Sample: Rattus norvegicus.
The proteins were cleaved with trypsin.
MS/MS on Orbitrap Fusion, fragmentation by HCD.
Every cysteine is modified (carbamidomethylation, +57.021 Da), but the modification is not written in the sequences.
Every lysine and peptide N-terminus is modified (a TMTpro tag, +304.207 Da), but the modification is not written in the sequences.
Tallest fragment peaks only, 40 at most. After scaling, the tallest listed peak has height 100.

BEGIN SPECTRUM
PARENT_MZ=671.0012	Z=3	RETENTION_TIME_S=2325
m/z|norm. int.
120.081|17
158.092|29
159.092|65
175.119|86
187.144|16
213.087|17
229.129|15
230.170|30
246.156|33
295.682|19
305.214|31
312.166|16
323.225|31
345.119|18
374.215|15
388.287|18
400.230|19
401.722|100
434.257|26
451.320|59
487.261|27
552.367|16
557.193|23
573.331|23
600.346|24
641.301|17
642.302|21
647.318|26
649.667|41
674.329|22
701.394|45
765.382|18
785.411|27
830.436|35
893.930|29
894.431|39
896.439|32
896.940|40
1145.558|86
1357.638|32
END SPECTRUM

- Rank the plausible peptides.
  {"ERPDWEETLSAM(ox)AR": 0.99}

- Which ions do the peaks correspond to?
  y1-NH3 at 158.092 | Imm-W at 159.092 | y1 at 175.119 | int(PD) at 213.087 | y2-NH3 at 229.129 | y2 at 246.156 | b2++ at 295.682 | cleaved tag at 305.214 | y4-CH4SO at 400.230 | b4++ at 401.722 | b1 at 434.257 | y5-CH4SO at 487.261 | b2-NH3 at 573.331 | y6-CH4SO at 600.346 | y6-NH3 at 647.318 | prec-CH4SO+++ at 649.667 | b8++ at 674.329 | y7-CH4SO at 701.394 | b4-NH3 at 785.411 | y8-CH4SO at 830.436 | y8 at 894.431 | y10-CH4SO at 1145.558 | y12-CH4SO at 1357.638

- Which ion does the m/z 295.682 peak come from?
  m/z 295.682 = b2++; the first 2 residues (ER), charge 2+.

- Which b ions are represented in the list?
  b1, b2, b4 and b8.

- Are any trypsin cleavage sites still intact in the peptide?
  It has none.

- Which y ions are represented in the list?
  y1, y2 and y8.